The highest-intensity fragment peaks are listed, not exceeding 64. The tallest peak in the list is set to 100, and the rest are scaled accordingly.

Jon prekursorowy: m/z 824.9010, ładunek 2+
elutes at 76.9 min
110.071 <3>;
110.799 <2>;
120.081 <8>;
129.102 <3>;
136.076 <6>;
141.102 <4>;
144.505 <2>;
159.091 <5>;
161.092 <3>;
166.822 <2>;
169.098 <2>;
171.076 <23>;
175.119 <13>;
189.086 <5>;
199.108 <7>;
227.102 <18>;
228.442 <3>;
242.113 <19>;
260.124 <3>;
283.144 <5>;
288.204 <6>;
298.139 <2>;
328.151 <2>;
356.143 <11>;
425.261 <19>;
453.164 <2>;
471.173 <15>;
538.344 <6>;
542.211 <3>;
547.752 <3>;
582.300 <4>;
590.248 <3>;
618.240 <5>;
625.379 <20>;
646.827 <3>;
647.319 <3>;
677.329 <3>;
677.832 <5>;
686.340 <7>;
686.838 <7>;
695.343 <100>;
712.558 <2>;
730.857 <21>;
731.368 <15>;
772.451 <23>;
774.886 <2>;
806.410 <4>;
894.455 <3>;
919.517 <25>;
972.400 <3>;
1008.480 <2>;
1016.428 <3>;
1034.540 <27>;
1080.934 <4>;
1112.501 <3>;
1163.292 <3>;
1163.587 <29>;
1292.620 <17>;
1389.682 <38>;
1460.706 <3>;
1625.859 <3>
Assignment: TSAPEEDFFSIHIR (firm)
Modified residues: none | Formula: C74H109N19O24 | Monoisotopic mass: 1647.7893 Da | Precursor mass error: -1.1 ppm | Share of listed intensity explained: 83% | Cleavages seen: 12 of 13 | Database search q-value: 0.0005 | Protein match: NADPH oxidase 2 (Cybb, A0A9K3Y6N7) | Position in protein: 343-356 | Protein's organism: Rattus norvegicus | Cleavage: one end was not made by the enzyme | Residues the ladder does not order: T1-S2
Interpreted peaks: Imm-H 110.071; Imm-F 120.081; int. AP-CO 141.102; a2 161.092; int. AP 169.098; b2-H2O 171.076; y1 175.119; b2 189.086; int. PE-CO 199.108; int. PE 227.102; b3-H2O 242.113; b3 260.124; y2 288.204; int. APE 298.139; int. PEE 356.143; y3 425.261; int. PEED 471.173; y4 538.344; y9++ 582.300; int. PEEDF 618.240; y5 625.379; y10++ 646.827; y11-H2O++ 686.340; y11-NH3++ 686.838; y11++ 695.343; y12++ 730.857; y6 772.451; y7 919.517; y8 1034.540; y9 1163.587; y10 1292.620; y11 1389.682; y12 1460.706

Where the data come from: The sample under study is from Rattus norvegicus. The sample: material: decellularized polycaprolactone fiber reinforced biotube. Digestion enzyme: trypsin. Spectra were recorded on Orbitrap Fusion using HCD fragmentation.